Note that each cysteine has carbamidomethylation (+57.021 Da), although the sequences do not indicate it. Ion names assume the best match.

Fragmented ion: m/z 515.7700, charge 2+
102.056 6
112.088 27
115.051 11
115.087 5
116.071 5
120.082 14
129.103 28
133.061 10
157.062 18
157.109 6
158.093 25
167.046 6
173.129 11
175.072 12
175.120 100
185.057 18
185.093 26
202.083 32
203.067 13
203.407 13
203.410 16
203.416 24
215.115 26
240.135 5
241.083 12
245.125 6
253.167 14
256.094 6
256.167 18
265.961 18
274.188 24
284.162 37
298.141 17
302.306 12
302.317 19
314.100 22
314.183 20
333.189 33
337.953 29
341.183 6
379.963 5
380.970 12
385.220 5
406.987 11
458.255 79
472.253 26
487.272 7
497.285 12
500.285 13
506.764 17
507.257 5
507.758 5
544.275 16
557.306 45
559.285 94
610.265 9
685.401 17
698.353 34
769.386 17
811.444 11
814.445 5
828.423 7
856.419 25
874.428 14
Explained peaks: 102.056: immonium E, 112.088: immonium R-NH3, 157.109: y1-H2O, 158.093: y1-NH3, 175.072: a2, 175.120: y1, 185.057: b2-H2O, 203.067: b2, 245.125: y2-NH3, 298.141: b3-H2O, 333.189: y3, 458.255: y8 2+, 472.253: b4, 506.764: precursor-H2O 2+, 507.257: precursor-NH3 2+, 507.758: precursor-NH3 2+ 13C, 559.285: y5, 698.353: b6, 769.386: b7, 811.444: y7-NH3, 828.423: a8, 856.419: b8
Likeliest peptide: DSLRPEASR (confidence 0.99)
Modified residues: none | Molecular formula: C41H71N15O16 | From protein: Thimet oligopeptidase (THOP1, Q1JPJ8) | Precursor neutral mass: 1029.525 Da

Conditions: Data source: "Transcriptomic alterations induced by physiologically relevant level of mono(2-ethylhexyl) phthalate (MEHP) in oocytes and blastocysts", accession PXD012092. Origin (species): Bos taurus. Sample conditions: material: in vitro matured oocytes (pool of 200). Digestion of the proteins employed trypsin. The spectra were recorded on Q Exactive.